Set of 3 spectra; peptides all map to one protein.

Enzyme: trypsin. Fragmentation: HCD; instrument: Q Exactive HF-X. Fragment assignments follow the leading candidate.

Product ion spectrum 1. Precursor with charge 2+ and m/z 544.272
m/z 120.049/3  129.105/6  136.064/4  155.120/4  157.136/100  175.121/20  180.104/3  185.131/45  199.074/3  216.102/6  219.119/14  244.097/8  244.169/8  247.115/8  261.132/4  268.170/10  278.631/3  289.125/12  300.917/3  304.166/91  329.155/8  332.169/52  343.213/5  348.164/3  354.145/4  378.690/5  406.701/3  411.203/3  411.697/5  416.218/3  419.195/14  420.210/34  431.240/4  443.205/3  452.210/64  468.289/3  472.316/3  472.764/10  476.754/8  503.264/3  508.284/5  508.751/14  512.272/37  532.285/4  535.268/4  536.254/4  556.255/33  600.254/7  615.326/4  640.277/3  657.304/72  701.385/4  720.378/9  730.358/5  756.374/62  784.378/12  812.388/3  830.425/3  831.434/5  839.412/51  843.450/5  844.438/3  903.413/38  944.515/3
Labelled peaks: 157.136 a2, 304.166 y2, 657.304 y5, 452.210 y7++, 756.374 y6, 332.169 b3, 839.412 y7-CH4SO, 185.131 b2, 903.413 y7, 512.272 parent-CH4SO++, 420.210 y7-CH4SO++, 556.255 y4, 175.121 y1, 419.195 y3, 219.119 int(M[Oxidation]V-CO), 508.751 y8++, 784.378 b7, 268.170 b3-CH4SO, 720.378 b7-CH4SO, 476.754 y8-CH4SO++, 247.115 int(M[Oxidation]V), 329.155 y5++, 378.690 y6++, 261.132 int(IM[Oxidation]), 431.240 b4, 354.145 int(THD), 535.268 parent-H2O++, 532.285 b5, 348.164 int(M[Oxidation]VT), 443.205 y7-H2O++, 640.277 y5-NH3, 468.289 b5-CH4SO, 278.631 y4++
Top candidate: AIM[Oxidation]VTHDER, almost certain

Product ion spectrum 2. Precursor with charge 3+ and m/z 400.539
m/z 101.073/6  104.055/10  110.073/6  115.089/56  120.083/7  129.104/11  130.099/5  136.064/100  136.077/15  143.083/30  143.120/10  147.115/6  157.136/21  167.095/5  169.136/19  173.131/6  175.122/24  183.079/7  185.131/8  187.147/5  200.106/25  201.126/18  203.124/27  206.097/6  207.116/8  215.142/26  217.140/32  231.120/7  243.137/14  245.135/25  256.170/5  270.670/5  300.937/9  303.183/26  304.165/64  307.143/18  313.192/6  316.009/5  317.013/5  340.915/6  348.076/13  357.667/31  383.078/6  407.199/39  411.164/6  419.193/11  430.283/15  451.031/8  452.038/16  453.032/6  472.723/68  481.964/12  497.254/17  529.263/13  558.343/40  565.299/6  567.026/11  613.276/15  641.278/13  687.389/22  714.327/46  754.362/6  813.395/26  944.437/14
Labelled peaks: 472.723 y7++, 304.165 y2, 115.089 a2, 714.327 y5, 407.199 y6++, 217.140 int(IM-CO), 357.667 y5++, 143.083 b2, 203.124 int(MV-CO), 813.395 y6, 245.135 int(IM), 175.122 y1, 157.136 int(AI-CO), 201.126 int(VT), 307.143 y4++, 613.276 y4, 944.437 y7, 529.263 y8++, 419.193 y3, 104.055 immonium M, 185.131 int(AI), 231.120 int(MV), 173.131 int(VT-CO), 110.073 immonium H, 256.170 b3
Top candidate: AAIMVTH[Carbamidomethyl]DER, highly likely

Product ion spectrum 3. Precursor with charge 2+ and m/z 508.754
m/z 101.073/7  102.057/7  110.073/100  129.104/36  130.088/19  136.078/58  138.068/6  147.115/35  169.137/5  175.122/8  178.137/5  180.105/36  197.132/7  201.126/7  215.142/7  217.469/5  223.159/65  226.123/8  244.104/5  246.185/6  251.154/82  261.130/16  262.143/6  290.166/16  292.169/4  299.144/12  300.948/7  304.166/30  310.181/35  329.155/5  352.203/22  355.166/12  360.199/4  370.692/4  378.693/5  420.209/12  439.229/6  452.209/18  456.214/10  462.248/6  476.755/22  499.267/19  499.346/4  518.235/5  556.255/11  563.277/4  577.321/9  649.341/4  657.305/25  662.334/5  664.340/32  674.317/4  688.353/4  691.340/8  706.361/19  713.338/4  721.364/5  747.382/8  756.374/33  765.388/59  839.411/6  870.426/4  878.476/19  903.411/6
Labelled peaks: 110.073 immonium H, 756.374 y6, 304.166 y2, 657.305 y5, 476.755 parent-CH4SO++, 452.209 y7++, 261.130 b2, 420.209 y7-CH4SO++, 556.255 y4, 175.122 y1, 102.057 immonium E, 197.132 b2-CH4SO, 839.411 y7-CH4SO, 903.411 y7, 329.155 y5++, 378.693 y6++, 360.199 b3, 649.341 b6-CH4SO, 713.338 b6
Top candidate: IM[Oxidation]VTHDER, almost certain

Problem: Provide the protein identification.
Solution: ABC transporter ATP-binding protein (BTBSAS_10224, A0A1D2KCC4, Brochothrix thermosphacta).

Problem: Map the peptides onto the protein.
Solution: AAIMVTHDER (194-203), AIMVTHDER (195-203), IMVTHDER (196-203).

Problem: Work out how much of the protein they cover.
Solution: In residues: 10 of 230, or 4%.